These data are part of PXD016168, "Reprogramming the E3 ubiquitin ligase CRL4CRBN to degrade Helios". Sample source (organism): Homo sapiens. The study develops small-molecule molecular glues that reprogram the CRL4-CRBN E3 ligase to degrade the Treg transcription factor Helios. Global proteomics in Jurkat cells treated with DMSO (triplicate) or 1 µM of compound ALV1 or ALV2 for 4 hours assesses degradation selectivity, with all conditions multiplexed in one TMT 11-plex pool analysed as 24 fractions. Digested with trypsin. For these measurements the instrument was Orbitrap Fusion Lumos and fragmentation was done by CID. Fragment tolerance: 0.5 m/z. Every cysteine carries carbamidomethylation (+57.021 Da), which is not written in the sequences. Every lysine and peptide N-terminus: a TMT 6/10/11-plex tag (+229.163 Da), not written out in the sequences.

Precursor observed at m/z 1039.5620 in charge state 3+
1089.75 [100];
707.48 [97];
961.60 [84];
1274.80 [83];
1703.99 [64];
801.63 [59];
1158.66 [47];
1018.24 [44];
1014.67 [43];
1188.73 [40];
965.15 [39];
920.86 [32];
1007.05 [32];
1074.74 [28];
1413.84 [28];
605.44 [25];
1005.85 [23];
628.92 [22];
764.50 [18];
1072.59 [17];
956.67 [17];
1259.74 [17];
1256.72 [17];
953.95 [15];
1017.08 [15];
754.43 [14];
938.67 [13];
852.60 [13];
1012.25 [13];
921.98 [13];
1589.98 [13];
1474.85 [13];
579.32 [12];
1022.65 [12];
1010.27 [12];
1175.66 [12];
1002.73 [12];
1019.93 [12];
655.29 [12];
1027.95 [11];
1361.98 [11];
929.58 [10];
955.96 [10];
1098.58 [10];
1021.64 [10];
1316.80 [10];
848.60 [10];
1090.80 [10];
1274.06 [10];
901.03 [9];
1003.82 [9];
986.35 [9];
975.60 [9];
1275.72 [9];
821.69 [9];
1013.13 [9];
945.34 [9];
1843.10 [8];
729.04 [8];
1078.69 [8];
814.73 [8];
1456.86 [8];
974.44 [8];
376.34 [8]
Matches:
1) TSTTNGGILTVSIDNPGAVQCPVTQK - 99%
Modifications: only the fixed ones; Molecular formula: C127[13C]8H228N34[15N]2O45S; Precursor mass error: +1.7 ppm; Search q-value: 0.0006; Protein match: UAP56-interacting factor (FYTTD1, Q96QD9); Position in protein: 222-247; Protein's organism: Homo sapiens; Stretches of unproven order: T1-G7, S12-I13, Q20-C21, P22-V23, T24-Q25
Fragment matches: 1089.75 is y7, 707.48 is y11^2+, 961.60 is y6 or b8, 1274.80 is b11, 1703.99 is b15, 801.63 is y5, 1158.66 is b21^2+, 1014.67 is b19^2+, 1188.73 is y8, 965.15 is b18^2+, 920.86 is b17-H2O^2+, 1074.74 is b9, 1413.84 is y11, 605.44 is y3, 1005.85 is b19-H2O^2+, 764.50 is y12^2+, 1072.59 is y7-NH3, 1259.74 is y9, 1256.72 is b23^2+ or b11-H2O, 852.60 is b15^2+, 1589.98 is b14, 1474.85 is b13, 1175.66 is b10, 929.58 is b17^2+, 1316.80 is y10, 848.60 is b7, 1090.80 is y7 13C, 901.03 is b16^2+, 1275.72 is b11 13C, 1843.10 is y15, 729.04 is b13-H2O^2+, 1078.69 is y18^2+ or b20^2+, 1456.86 is b13-H2O, 376.34 is y1